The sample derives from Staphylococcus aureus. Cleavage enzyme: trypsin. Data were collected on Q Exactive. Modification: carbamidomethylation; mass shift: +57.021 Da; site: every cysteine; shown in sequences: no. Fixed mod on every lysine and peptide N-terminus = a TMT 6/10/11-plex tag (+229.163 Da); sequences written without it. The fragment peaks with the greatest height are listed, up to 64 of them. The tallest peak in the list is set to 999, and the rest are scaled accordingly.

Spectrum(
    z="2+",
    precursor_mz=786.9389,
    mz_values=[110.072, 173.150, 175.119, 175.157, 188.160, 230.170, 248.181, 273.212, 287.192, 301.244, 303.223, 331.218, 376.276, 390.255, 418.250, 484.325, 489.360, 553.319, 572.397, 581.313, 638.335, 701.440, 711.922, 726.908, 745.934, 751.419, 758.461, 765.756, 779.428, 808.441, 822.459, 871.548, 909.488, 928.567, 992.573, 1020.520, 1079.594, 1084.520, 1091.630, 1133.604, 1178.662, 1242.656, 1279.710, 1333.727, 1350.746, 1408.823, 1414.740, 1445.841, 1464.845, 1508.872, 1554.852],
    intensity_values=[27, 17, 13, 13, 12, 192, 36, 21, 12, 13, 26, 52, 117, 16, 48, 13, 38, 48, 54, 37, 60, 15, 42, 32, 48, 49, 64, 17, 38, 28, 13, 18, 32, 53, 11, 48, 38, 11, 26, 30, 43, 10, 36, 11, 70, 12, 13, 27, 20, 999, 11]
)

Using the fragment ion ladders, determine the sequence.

The uncharged mass of the precursor at m/z 786.9389 (2+) is 1571.863 Da.

Take water plus a proton (19.018) as the start and read the y series from the C-terminus:
y1 376.276: +357.258 = K(+229.16)
y2 489.360: +113.084 = L/I
y? 822.459: +333.099 = possibly M(+15.99) + W (order not shown)
y? 992.573: +170.114 = possibly A + V, or G + L/I (order not shown)
y? 1242.656: +250.083 = possibly S + Y (order not shown)
End of the y ladder to MH+: 330.21 = T with the terminal +229.16

The b ions, taken from the N-terminus, build up from a proton (1.007):
b1 331.218: +330.211 = T with the terminal +229.16
b2 418.250: +87.032 = S
b3 581.313: +163.063 = Y
b4 638.335: +57.022 = G
b5 751.419: +113.084 = L/I
b6 808.441: +57.022 = G
b8 1084.520: +276.079 = possibly E + M(+15.99) (order not shown)
The whole peptide (MH+ - H2O) lies 470.34 above the last b ion, matching possibly K(+229.16) + L/I (order not shown)

Combined: TSYGLG{276.079}LK. These steps give only the mass of each gap. Read L as L or I.

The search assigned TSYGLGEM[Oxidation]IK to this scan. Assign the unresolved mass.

276.079 Da is EM[Oxidation], whose residues add up to 276.078.
The peptide's calculated mass is 1571.863 Da.

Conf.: high, 99%
Fragment ions: 230.170: cleaved tag | 376.276: y1 | 758.461: y5-CH4SO | 638.335: b4 | 572.397: y3-CH4SO | 928.567: y7-CH4SO | 331.218: b1 | 751.419: b5 | 553.319: a3 | 418.250: b2 | 1020.520: b8-CH4SO | 1178.662: y9-CH4SO | 489.360: y2 | 581.313: b3 | 1133.604: b9-CH4SO | 808.441: b6 | 1091.630: y8-CH4SO | 303.223: a1 | 871.548: y6-CH4SO | 390.255: a2 | 701.440: y4-CH4SO | 822.459: y5 | 992.573: y7 | 1084.520: b8 | 1242.656: y9